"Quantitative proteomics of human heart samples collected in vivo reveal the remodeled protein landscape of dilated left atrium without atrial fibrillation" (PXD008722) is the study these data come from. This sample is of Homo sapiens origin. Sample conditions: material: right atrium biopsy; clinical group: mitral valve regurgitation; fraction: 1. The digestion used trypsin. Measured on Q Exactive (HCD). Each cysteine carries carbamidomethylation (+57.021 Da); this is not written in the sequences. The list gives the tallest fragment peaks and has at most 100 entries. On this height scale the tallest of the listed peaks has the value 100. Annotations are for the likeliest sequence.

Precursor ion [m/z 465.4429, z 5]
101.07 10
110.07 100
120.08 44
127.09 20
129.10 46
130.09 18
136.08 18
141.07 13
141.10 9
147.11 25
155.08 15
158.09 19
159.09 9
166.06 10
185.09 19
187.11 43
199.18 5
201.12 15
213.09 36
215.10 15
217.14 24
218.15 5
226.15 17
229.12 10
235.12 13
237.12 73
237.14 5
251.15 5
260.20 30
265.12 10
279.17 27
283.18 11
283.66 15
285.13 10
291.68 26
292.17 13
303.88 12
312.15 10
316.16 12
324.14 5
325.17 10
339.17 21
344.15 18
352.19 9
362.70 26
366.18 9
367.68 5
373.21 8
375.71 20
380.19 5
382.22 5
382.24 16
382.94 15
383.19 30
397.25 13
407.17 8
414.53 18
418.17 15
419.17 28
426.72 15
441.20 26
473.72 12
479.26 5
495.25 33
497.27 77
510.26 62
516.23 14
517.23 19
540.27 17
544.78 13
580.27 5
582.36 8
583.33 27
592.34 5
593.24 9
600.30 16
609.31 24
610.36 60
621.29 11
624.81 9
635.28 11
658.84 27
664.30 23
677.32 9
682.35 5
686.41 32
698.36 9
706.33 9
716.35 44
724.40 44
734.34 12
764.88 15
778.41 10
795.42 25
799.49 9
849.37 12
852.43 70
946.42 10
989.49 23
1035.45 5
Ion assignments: 110.07 [Imm-H] | 127.09 [a2] | 129.10 [y1-H2O] | 130.09 [y1-NH3] | 147.11 [y1] | 155.08 [b2] | 159.09 [Imm-W] | 185.09 [internal PD-CO] | 187.11 [internal VD-CO] | 201.12 [internal DI-CO] | 213.09 [internal PD] | 215.10 [internal VD] | 226.15 [internal PK] | 229.12 [internal DI] | 237.14 [internal VH] | 251.15 [internal HL] | 260.20 [y2] | 283.18 [b3] | 283.66 [y4-NH3++] | 292.17 [y4++] | 312.15 [internal PDV] | 324.14 [internal WH] | 344.15 [internal DVE] | 362.70 [b7++] | 366.18 [internal EVH] | 382.24 [b4] | 383.19 [internal APDV] | 397.25 [y3] | 407.17 [internal HGPD] | 426.72 [y7++] | 441.20 [internal PDVE] | 479.26 [b5-H2O] | 495.25 [y8++] | 497.27 [b5] | 540.27 [internal PDVEV] | 544.78 [y9++] | 582.36 [a6] | 583.33 [y4] | 592.34 [b6-H2O] | 600.30 [y10-H2O++] | 609.31 [y10++] | 610.36 [b6] | 658.84 [y11++] | 677.32 [internal PDVEVH] | 698.36 [y5] | 716.35 [y12++] | 724.40 [b7] | 778.41 [b8-NH3] | 795.42 [y6] | 852.43 [y7] | 989.49 [y8]
Rank 1: GPKVDINAPDVEVHGPDWHLK
Match confidence: 99%
PTMs: none; Calculated monoisotopic mass: 2322.1757 Da; Mass error: +1.0 ppm; Bond coverage: 18 of 20; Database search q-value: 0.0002; Source protein: Neuroblast differentiation-associated protein AHNAK (AHNAK, Q09666); Residues: 1489-1509; Observed mass: 2322.178 Da; Order not fixed by the main ion series: G1-P2, A8-P9